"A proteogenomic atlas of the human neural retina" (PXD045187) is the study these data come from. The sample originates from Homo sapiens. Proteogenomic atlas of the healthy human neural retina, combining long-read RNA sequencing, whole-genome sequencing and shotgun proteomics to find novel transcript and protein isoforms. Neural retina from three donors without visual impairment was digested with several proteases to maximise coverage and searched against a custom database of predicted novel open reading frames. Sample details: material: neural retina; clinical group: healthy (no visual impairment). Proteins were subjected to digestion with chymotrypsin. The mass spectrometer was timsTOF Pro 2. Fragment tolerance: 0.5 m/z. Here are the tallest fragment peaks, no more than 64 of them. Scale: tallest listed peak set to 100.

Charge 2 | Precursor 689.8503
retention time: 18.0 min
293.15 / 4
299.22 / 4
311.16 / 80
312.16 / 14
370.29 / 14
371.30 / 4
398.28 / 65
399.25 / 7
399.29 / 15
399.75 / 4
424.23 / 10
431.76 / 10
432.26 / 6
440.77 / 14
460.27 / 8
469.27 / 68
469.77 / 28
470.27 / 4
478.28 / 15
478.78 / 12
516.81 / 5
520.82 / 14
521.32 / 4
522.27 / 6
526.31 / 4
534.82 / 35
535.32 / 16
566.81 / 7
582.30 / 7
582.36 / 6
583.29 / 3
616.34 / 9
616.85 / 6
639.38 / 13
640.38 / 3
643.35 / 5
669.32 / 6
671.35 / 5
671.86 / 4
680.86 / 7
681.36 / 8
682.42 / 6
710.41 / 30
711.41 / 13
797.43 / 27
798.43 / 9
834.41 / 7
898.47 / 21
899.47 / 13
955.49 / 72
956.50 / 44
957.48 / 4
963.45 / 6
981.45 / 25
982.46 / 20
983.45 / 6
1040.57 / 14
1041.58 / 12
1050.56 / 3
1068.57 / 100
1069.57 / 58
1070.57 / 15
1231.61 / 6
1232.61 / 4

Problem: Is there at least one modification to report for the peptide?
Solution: No, none.

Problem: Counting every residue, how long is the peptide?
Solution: Residues: 14.

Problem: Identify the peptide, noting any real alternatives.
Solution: RAAVPSGASTGIYE
Conf.: 0.99

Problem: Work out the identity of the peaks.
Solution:
- 293.15: y(2)-H2O
- 299.22: b(3)
- 311.16: y(2)
- 370.29: a(4)
- 398.28: b(4)
- 399.25: b(4) M+1
- 424.23: y(3)
- 478.28: b(5)-NH3
- 534.82: b(12)^2+
- 616.34: b(13)^2+
- 639.38: b(7)
- 640.38: b(7) M+1
- 669.32: y(6)
- 680.86: p-H2O^2+
- 710.41: b(8)
- 711.41: b(8) M+1
- 797.43: b(9) or y(8)
- 898.47: b(10)
- 899.47: b(10) M+1
- 955.49: b(11)
- 956.50: b(11) M+1
- 963.45: y(10)-H2O
- 981.45: y(10)
- 982.46: y(10) M+1
- 1040.57: a(12)
- 1050.56: b(12)-H2O
- 1068.57: b(12)
- 1069.57: b(12) M+1
- 1231.61: b(13)
- 1232.61: b(13) M+1

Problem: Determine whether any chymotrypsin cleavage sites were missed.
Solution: Cleavage did not occur after Y13; the total is 1.

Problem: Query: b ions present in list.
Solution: b3, b4, b7, b8, b10, b11, b12 and b13.